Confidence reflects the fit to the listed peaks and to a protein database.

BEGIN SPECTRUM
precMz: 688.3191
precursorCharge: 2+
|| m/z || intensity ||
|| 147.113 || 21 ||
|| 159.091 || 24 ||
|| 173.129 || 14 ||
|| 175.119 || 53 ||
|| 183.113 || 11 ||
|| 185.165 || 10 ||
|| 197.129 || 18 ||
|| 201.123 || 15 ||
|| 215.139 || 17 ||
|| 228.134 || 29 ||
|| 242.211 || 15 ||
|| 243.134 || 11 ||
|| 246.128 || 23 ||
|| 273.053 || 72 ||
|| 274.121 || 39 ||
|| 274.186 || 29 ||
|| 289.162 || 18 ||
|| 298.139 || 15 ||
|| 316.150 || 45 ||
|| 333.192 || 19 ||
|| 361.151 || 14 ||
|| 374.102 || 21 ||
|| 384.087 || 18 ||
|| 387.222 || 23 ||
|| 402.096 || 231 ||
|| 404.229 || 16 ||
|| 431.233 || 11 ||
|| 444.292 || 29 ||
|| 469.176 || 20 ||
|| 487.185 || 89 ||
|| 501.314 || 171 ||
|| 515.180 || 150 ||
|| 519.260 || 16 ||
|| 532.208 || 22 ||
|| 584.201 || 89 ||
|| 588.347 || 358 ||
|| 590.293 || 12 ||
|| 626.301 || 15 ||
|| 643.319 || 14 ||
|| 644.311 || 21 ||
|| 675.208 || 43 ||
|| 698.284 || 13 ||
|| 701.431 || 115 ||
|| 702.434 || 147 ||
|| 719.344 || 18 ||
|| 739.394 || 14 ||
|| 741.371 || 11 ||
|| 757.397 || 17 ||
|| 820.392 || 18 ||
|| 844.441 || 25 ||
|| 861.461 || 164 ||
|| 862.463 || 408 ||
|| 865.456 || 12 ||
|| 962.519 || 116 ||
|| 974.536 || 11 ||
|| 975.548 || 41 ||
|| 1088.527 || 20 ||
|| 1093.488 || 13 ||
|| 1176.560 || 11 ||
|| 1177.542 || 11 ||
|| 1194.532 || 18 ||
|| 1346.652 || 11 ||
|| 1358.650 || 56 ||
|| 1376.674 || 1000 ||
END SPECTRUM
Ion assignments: 588.35 y6+; 402.10 b3+; 501.31 y5+; 861.46 y8+; 515.18 b4+; 701.43 y7+; 487.19 a4+; 273.05 b2+; 175.12 y1+; 675.21 b5+; 274.19 y2+; 444.29 y4+; 228.13 internal-GGL; 844.44 y8-NH3+; 532.21 internal-EEIC[+57.0215]; 374.10 a3+; 384.09 b3-H2O+; 361.15 internal-C[+57.0215]LS; 974.54 y9+; 431.23 y8++
First choice: C[+39.9949]EEIC[+57.0215]LSGGLVR, 0.75

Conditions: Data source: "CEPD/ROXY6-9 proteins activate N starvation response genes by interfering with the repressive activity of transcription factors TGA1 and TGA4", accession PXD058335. Sample source (organism): Arabidopsis thaliana. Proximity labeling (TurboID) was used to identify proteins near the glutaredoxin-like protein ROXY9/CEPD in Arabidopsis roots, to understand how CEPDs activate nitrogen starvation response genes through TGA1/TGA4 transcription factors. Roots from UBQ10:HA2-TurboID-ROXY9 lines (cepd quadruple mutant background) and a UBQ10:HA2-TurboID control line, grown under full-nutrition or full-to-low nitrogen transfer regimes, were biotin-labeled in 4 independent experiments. Sample conditions: strain: Col-0; material: root; treatment: biotin 150 µM, 1 h; extract: streptavidin pull-down of biotinylated proteins. The proteins were cleaved with trypsin. Instrument of acquisition: Q Exactive HF. Multiply charged fragments may be listed at their singly charged m/z, since the data were charge-deconvoluted.